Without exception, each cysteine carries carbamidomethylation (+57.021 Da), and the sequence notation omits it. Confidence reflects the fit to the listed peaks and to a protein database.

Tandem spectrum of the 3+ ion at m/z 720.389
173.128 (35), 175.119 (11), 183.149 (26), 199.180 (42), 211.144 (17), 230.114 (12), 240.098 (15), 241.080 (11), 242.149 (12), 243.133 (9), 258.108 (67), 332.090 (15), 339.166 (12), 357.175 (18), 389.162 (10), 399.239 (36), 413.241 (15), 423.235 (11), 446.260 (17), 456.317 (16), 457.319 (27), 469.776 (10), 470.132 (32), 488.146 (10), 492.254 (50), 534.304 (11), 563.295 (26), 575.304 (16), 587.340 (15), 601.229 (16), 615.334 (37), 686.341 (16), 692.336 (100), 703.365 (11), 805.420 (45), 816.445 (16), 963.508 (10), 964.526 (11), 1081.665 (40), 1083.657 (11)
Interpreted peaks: a2 at 199.180; b7^2 at 413.241; y4 at 446.260; b8^2 at 469.776; b9^2 at 534.304; y5 at 575.304; a5 at 587.340; b5 at 615.334; y6-17 at 686.341; y6 at 703.365; y7 at 816.445; y8 at 963.508
Sequence: LLNHHPLLEEFLQEGLEK
Assignment confidence: high
Could also be: -
Modifications: none
Elemental formula: C99H155N25O29
Calculated mass: 2158.1423 Da
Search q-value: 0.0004
Protein match: Seizure protein 6 homolog (SEZ6, Q53EL9)
Observed mass: 2158.145 Da

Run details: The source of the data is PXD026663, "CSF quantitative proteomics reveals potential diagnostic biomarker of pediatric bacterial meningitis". This one is from Homo sapiens. Proteolysis was carried out with trypsin. The peptides were measured on Q Exactive. These are deconvoluted peaks, so an ion of higher charge, the precursor included, can appear at its 1+ m/z.